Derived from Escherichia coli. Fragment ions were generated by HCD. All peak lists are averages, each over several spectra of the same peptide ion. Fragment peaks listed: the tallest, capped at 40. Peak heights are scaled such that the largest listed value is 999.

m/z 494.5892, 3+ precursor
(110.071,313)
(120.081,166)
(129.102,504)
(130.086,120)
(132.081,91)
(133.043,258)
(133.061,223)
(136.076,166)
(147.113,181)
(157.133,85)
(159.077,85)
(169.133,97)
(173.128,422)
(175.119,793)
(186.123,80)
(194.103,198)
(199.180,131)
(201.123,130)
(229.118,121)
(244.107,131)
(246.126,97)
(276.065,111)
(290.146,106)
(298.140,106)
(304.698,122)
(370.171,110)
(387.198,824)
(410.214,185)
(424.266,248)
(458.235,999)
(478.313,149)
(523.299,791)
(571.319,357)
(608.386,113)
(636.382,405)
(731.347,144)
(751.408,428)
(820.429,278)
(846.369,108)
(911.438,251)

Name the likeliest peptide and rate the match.
Q[Gln->pyro-Glu]RAALIDC[Carbamidomethyl]LAPDR (confident, 99%)

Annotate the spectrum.
133.04	imm(C(cam))
175.12	y1
194.10	y3^2
201.12	ID-28 internal
229.12	ID internal
276.07	DC[Carbamidomethyl] internal
290.15	y2
370.17	y3-17
387.20	y3
410.21	b4
458.24	y4
523.30	b5
571.32	y5
608.39	a6
636.38	b6
731.35	y6
751.41	b7
846.37	y7
911.44	b8

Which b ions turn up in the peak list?
b4, b5, b6, b7 and b8.

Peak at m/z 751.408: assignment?
The ion b7 accounts for m/z 751.408: the first 7 residues (QRAALID), charge 1+.